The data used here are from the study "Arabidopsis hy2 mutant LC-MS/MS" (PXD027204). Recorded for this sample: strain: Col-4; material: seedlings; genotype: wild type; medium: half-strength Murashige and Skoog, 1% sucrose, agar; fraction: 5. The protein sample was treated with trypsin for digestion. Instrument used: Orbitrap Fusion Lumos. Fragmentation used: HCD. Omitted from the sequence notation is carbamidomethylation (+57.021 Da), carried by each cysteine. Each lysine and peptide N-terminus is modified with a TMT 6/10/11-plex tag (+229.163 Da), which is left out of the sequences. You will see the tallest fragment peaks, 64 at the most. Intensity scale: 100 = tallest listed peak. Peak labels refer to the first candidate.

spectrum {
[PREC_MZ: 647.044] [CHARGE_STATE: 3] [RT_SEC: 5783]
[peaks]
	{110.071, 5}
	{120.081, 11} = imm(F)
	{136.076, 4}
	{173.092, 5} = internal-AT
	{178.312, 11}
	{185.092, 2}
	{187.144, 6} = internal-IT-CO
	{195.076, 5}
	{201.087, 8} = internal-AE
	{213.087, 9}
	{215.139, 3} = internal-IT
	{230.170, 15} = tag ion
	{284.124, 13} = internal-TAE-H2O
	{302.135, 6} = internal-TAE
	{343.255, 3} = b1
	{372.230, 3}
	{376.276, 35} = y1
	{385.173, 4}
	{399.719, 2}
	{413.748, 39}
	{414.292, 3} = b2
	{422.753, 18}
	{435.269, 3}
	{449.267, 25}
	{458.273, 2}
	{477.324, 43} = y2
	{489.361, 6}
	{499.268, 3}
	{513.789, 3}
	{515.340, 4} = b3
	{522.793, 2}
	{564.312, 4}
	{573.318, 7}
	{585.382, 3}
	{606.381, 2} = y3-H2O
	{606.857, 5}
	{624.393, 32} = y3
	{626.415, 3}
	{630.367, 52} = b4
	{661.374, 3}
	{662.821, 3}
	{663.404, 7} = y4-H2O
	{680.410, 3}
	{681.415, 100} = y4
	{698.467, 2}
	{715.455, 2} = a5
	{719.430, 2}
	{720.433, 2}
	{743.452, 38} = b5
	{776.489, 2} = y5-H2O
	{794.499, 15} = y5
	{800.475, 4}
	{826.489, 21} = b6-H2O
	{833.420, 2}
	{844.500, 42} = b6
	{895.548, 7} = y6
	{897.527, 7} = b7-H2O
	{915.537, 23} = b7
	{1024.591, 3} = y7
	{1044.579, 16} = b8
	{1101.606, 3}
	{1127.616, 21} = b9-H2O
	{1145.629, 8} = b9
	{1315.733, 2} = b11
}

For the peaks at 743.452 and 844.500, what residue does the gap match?
Measured gap 101.048 versus residue mass 101.048: a match to threonine (T).

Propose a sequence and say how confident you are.
* LATDITAETLGFTK (99%)

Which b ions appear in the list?
b1, b2, b3, b4, b5, b6, b7, b8, b9 and b11.